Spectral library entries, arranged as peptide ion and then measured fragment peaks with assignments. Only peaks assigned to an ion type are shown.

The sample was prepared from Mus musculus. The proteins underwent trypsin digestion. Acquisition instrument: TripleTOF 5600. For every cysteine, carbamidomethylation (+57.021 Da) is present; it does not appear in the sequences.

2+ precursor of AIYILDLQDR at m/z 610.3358
mass = 759.399, i = 100, assignment = y6
mass = 136.075, i = 61, assignment = Imm-Y
mass = 531.285, i = 54, assignment = y4
mass = 646.312, i = 43, assignment = y5
mass = 249.158, i = 36, assignment = int IY-CO
mass = 348.193, i = 34, assignment = b3
mass = 1035.560, i = 30, assignment = y8
mass = 872.473, i = 29, assignment = y7
mass = 157.133, i = 28, assignment = a2
mass = 185.128, i = 28, assignment = b2
mass = 175.119, i = 26, assignment = y1
mass = 277.151, i = 10, assignment = int IY
mass = 201.121, i = 9, assignment = int LD-CO
mass = 401.179, i = 9, assignment = y3-NH3
mass = 342.200, i = 8, assignment = int ILD
mass = 242.147, i = 7, assignment = int LQ
mass = 461.270, i = 7, assignment = b4
mass = 628.304, i = 7, assignment = y5-H2O
mass = 229.116, i = 7, assignment = int LD
Estimated probability: 99%

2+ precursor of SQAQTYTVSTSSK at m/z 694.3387
mass = 216.097, i = 100, assignment = b2
mass = 872.434, i = 96, assignment = y8
mass = 973.469, i = 84, assignment = y9
mass = 1172.558, i = 84, assignment = y11
mass = 608.334, i = 55, assignment = y6
mass = 287.131, i = 55, assignment = b3
mass = 321.173, i = 45, assignment = y3
mass = 234.143, i = 41, assignment = y2
mass = 709.376, i = 29, assignment = y7
mass = 509.251, i = 28, assignment = y5
mass = 1084.520, i = 27, assignment = y10-NH3
Estimated probability: 99%